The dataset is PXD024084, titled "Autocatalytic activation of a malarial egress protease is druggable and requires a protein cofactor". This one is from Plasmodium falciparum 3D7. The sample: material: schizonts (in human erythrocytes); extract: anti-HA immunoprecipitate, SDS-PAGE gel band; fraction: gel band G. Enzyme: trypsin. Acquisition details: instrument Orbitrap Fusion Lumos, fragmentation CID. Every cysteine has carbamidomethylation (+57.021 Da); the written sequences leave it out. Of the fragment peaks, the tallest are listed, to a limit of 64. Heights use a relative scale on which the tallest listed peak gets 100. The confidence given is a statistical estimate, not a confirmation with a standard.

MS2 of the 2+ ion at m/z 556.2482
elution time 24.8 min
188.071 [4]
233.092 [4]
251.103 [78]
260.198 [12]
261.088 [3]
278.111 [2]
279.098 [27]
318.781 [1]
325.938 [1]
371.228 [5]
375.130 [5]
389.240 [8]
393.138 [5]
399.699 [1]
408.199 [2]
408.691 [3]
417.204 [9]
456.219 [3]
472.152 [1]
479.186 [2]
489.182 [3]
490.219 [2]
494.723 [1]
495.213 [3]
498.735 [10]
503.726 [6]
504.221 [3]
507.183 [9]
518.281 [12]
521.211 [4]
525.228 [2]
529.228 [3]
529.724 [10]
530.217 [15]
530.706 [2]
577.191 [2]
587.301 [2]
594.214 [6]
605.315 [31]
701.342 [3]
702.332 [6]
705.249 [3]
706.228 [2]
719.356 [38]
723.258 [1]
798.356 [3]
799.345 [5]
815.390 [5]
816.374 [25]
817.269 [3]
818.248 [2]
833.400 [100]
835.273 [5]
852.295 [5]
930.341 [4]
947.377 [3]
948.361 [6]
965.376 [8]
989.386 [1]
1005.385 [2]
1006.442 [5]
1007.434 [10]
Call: DYNNSEELK [99%]
Mods: none | Mass error: -1.0 ppm | Share of listed intensity explained: 81% | Protein match: Merozoite surface protein MSA180 (PF3D7_1014100, Q8IJQ4) | Protein positions: 51-59
Peaks accounted for: 260.198 is y2+, 389.240 is y3+, 518.281 is y4+, 605.315 is y5+, 719.356 is y6+, 833.400 is y7+, 417.204 is y7++, 498.735 is y8++, 279.098 is b2+, 393.138 is b3+, 507.183 is b4+, 594.214 is b5+, 723.258 is b6+, 852.295 is b7+, 965.376 is b8+, 371.228 is y3-H2O+, 587.301 is y5-H2O+, 701.342 is y6-H2O+, 702.332 is y6-NH3+, 815.390 is y7-H2O+, 816.374 is y7-NH3+, 408.199 is y7-H2O++, 408.691 is y7-NH3++, 490.219 is y8-NH3++, 261.088 is b2-H2O+, 375.130 is b3-H2O+, 577.191 is b5-NH3+, 705.249 is b6-H2O+, 706.228 is b6-NH3+, 835.273 is b7-NH3+, 947.377 is b8-H2O+, 948.361 is b8-NH3+, 251.103 is a2+, 479.186 is a4+, 278.111 is int(YN)